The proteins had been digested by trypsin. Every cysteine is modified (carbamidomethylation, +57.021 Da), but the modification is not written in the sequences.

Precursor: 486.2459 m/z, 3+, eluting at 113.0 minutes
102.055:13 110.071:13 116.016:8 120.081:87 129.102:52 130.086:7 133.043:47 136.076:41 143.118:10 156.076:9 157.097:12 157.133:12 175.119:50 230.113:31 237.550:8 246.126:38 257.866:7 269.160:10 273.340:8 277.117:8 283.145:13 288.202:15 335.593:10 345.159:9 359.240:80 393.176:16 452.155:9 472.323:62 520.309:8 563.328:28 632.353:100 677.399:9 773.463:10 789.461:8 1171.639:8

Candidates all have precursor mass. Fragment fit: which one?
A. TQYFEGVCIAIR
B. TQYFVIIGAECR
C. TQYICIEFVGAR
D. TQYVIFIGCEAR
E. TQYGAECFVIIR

A (TQYFEGVCIAIR). Matched b and y fragment ions: 7 for A, 3 for B, 3 for C, 3 for D and 4 for E.

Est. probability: 99%
Fragment matches: y1 175.119, y2 288.202, y3 359.240, y4 472.323, y5 632.353, b2 230.113, b3 393.176, int GV-CO 129.102, int GV 157.097, int FE 277.117, int CIA 345.159, Imm-E 102.055, Imm-F 120.081, Imm-C(cam) 133.043, Imm-Y 136.076